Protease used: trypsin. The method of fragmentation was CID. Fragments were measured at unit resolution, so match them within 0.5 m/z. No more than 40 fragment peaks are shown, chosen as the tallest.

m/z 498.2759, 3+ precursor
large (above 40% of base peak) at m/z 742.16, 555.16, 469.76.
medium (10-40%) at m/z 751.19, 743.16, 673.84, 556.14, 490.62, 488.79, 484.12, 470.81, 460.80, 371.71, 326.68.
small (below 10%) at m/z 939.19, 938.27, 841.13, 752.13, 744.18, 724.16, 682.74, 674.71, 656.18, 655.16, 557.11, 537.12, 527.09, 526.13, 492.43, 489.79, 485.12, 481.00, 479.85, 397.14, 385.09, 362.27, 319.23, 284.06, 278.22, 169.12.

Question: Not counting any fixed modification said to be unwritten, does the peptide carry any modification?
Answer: No, there is none to report.

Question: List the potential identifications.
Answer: RVEVAPVSEEIHK (prob. 0.99)

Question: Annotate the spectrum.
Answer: b5 = 555.16 | y8^2 = 469.76 | y6 = 742.16 | b5+i = 556.14 | b12^2 = 673.84 | y6^2 = 371.71 | b6^2 = 326.68 | b4 or b9^2 = 484.12 | y6+i = 743.16 | y8-18^2 = 460.80 | b7 = 751.19 | y7 = 841.13 | y8 = 938.27 | y5 = 655.16 | b7+i = 752.13 | y4 = 526.13 | y2 = 284.06 | b5-18 = 537.12 | y3 = 397.14 | y6-18 = 724.16 | b3 = 385.09 | y8+i = 939.19